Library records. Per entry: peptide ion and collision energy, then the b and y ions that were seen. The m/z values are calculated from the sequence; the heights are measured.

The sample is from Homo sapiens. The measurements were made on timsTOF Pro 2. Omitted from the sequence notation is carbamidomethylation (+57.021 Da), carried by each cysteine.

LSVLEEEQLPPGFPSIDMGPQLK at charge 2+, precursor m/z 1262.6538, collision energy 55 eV
[485.308,45%] = y4+
[542.318,37%] = b5+
[542.330,41%] = y5+
[671.361,50%] = b6+
[673.370,30%] = y6+
[788.397,45%] = y7+
[800.404,24%] = b7+
[901.481,41%] = y8+
[928.462,55%] = b8+
[1041.546,49%] = b9+
[1085.566,31%] = y10+
[1138.599,100%] = b10+
[1292.673,49%] = b12+
[1386.709,23%] = y13+
[1439.742,26%] = b13+
[1483.761,19%] = y14+
[1596.845,26%] = y15+

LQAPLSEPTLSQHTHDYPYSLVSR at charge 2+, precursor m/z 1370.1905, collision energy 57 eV
[313.187,57%] = b3+
[361.219,100%] = y3+
[474.303,47%] = y4+
[610.356,66%] = b6+
[739.398,35%] = b7+
[821.452,53%] = y7+
[984.515,63%] = y8+

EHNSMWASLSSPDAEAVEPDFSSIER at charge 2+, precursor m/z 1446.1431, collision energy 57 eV
[468.184,89%] = b4+
[856.341,100%] = b7+
[943.373,61%] = b8+
[950.458,57%] = y8+
[1056.457,65%] = b9+
[1143.489,61%] = b10+
[1249.606,69%] = y11+
[1449.686,87%] = y13+

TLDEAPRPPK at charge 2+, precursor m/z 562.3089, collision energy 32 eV
[341.218,61%] = y3+
[594.372,87%] = y5+
[665.409,31%] = y6+
[783.400,89%] = b7+
[794.452,56%] = y7+
[909.479,100%] = y8+
[1022.563,24%] = y9+

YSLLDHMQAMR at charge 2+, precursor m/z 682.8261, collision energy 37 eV
[364.187,47%] = b3+
[377.197,41%] = y3+
[505.255,32%] = y4+
[592.298,39%] = b5+
[636.296,33%] = y5+
[729.357,68%] = b6+
[773.355,96%] = y6+
[888.381,100%] = y7+
[1001.466,39%] = y8+
[1059.493,20%] = b9+
[1114.550,42%] = y9+

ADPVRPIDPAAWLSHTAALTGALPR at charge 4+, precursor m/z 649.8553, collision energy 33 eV
[318.677,77%] = b6++
[385.256,53%] = y3+
[456.293,41%] = y4+
[481.259,84%] = b9++
[513.314,68%] = y5+
[516.777,69%] = b10++
[597.833,55%] = y12++
[614.362,82%] = y6+
[636.346,33%] = b6+
[727.446,100%] = y7+
[745.394,71%] = b14++
[747.415,79%] = y14++
[749.430,86%] = b7+
[782.933,59%] = y15++
[798.483,81%] = y8+
[864.447,57%] = b16++
[864.457,71%] = b8+
[869.520,47%] = y9+
[899.965,72%] = b17++
[935.484,66%] = b18++
[970.568,35%] = y10+
[1029.560,45%] = y20++
[1032.547,76%] = b10+
[1107.611,17%] = y21++